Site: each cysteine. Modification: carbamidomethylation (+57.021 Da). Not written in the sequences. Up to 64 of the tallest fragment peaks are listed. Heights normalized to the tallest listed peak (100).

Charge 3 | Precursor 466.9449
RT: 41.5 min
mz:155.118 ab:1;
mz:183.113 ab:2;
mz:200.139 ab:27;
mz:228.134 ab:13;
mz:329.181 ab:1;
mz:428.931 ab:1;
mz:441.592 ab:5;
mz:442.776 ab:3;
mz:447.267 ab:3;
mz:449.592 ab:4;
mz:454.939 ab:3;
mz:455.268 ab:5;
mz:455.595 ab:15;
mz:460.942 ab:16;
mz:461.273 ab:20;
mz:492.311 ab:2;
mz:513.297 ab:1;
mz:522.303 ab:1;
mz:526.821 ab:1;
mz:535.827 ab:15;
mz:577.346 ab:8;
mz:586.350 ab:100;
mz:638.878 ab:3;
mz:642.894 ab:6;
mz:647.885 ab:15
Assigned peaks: 442.776 is y7++, 492.311 is y8++, 535.827 is y9++, 586.350 is y10++, 642.894 is y11++, 428.931 is y11+++, 228.134 is b2, 329.181 is b3, 526.821 is y9-H2O++, 577.346 is y10-H2O++, 200.139 is a2, 460.942 is precursor-H2O+++, 461.273 is precursor-NH3+++
Peptide call: NLTSVARIFLHK
Confidence in the match: good, 90%
Other candidates: none in contention
Molecular formula: C64H107N19O16; Explained intensity: 79%; Bonds covered: 5 of 11; Measured neutral mass: 1397.813 Da; Order not fixed by the main ion series: A6-K12

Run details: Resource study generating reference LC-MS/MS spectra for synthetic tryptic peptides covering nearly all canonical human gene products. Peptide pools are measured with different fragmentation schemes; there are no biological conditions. Conditions of this sample: run type: standard. The peptide ions were fragmented by HCD. Source: synthetic peptides.